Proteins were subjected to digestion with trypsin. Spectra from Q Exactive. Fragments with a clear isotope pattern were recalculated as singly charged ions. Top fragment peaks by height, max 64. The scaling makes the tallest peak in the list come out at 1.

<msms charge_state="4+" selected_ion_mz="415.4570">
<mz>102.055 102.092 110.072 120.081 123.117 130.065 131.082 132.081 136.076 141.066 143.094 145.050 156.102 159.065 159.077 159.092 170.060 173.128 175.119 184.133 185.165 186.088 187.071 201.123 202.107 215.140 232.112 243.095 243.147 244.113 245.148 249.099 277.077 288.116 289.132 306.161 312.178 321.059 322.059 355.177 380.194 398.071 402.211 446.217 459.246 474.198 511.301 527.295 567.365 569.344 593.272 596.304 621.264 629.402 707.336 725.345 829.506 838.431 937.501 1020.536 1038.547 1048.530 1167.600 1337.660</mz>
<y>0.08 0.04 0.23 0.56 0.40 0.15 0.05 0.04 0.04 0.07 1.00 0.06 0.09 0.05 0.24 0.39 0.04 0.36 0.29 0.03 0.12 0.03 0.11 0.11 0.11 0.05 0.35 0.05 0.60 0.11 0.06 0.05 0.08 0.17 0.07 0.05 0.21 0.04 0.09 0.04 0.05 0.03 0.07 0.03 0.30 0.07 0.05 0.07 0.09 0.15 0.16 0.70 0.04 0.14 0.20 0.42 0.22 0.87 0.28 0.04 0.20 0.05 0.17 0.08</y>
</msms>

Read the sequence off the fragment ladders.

The neutral mass calculated from the precursor m/z 415.4570 and charge 4+ is 1657.799 Da.

Series: y; read from: C-terminus; start: water plus a proton (19.018):
y1 175.119: +156.101 = R
y2 312.178: +137.059 = H
y3 459.246: +147.068 = F
y4 596.304: +137.058 = H
y5 725.345: +129.041 = E
y6 838.431: +113.086 = L/I
y7 937.501: +99.070 = V
y8 1038.547: +101.046 = T
Whole peptide (MH+) minus the last y ion: 620.26 = residues not identified by this step

b ions in order from the N-terminus, measured from a proton (1.007):
b2 159.077: +158.070 = a gap consistent with A + S, or G + T
b3 288.116: +129.039 = E
b4 474.198: +186.082 = W
b5 621.264: +147.066 = F

Reading, N- to C-terminus: {158.070}EWFTVLEHFHR (unresolved stretches are given as masses). I and L are not distinguished.

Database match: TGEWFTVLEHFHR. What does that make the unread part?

Gap 158.070 -> TG (158.069)
Whole peptide: calculated 1657.800 Da, measured 1657.799.

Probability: 99%
Peak identities: 102.055 is Imm-E, 110.072 is Imm-H, 120.081 is Imm-F, 131.082 is a2+, 141.066 is b2-H2O+, 159.077 is b2+, 159.092 is Imm-W, 173.128 is int. TV-CO, 175.119 is y1+, 187.071 is int. GE, 201.123 is int. TV, 288.116 is b3+, 312.178 is y2+, 380.194 is int. LEH, 459.246 is y3+, 474.198 is b4+, 593.272 is a5+, 596.304 is y4+, 621.264 is b5+, 707.336 is y5-H2O+, 725.345 is y5+, 838.431 is y6+, 937.501 is y7+, 1020.536 is y8-H2O+, 1038.547 is y8+, 1167.600 is y9-H2O+